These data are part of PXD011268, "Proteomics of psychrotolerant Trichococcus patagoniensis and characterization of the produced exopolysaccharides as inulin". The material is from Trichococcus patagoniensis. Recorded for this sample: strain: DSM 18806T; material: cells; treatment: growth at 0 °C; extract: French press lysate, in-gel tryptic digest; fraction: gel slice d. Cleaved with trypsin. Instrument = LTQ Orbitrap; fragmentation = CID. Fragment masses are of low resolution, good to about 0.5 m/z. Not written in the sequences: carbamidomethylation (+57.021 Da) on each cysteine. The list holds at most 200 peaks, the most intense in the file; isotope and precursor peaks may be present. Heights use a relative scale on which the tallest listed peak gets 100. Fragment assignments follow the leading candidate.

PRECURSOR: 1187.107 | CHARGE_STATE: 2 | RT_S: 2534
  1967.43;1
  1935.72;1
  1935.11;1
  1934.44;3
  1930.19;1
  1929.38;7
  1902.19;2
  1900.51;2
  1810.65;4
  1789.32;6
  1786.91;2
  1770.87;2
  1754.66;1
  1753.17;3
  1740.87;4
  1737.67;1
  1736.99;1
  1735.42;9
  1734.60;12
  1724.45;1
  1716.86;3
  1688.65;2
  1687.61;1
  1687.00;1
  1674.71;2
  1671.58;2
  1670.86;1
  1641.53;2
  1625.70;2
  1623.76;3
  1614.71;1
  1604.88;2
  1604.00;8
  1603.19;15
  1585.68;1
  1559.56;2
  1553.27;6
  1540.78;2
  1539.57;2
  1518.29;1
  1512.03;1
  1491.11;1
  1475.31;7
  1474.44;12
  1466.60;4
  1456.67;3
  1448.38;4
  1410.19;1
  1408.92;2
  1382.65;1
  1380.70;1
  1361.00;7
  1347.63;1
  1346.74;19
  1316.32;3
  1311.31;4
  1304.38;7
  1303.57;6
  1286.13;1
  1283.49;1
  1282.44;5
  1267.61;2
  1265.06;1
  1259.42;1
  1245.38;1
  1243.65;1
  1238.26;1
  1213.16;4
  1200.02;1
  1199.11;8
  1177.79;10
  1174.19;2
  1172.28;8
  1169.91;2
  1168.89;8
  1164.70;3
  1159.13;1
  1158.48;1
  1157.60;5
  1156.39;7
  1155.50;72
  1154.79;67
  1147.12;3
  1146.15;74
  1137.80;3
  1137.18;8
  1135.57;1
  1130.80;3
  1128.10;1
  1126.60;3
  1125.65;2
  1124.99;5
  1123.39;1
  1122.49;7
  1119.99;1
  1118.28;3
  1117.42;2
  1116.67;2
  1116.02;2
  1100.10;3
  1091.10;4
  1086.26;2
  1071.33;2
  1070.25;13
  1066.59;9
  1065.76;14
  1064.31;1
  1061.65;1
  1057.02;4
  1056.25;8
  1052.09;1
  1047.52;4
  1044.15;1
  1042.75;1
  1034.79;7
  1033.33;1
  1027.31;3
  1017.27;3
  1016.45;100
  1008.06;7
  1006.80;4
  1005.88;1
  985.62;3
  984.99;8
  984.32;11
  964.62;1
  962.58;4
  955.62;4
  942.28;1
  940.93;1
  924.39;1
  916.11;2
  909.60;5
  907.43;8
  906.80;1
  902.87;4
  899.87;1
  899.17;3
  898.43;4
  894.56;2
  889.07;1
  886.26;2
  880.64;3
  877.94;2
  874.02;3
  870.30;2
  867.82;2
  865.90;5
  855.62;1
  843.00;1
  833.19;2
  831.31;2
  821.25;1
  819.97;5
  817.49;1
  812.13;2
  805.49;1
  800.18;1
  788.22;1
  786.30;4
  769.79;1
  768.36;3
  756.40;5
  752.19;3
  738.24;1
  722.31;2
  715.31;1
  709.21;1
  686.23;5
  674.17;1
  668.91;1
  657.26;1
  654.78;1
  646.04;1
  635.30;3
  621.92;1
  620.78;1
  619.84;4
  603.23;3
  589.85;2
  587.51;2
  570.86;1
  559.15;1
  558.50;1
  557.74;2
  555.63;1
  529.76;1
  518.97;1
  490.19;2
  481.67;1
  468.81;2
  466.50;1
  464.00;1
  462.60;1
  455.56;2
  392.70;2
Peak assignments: 1016.45 [y(17)^2]; 1346.74 [y(11)]; 1065.76 [y(18)^2 or b(18)^2]; 1070.25 [y(9)]; 1474.44 [y(12)]; 1734.60 [y(14)]; 1177.79 [precursor-H2O^2]; 1735.42 [y(14)+i]; 907.43 [y(8)]; 1475.31 [y(12)+i]; 1303.57 [b(11)]; 1466.60 [b(12)]; 899.17 [b(8)]; 1456.67 [y(12)-H2O]; 1027.31 [b(9)]; 752.19 [b(7)-H2O]; 1071.33 [y(9)+i]; 1347.63 [y(11)+i]
Possible identities:
  EIVPSLMEKFEYSSIM(ox)QTPK [0.99]
Modifications: oxidation on M16
Calculated monoisotopic mass: 2372.1644 Da
Explained intensity: 26%
Bond coverage: 6 of 19
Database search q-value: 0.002
Protein: Large ribosomal subunit protein uL5 (rplE, A0A2T5IP92)
Neutral mass: 2372.199 Da
Residues whose order the peaks leave open: E1-V3, P4-L6, M7-E8, F10-E11, S13-K20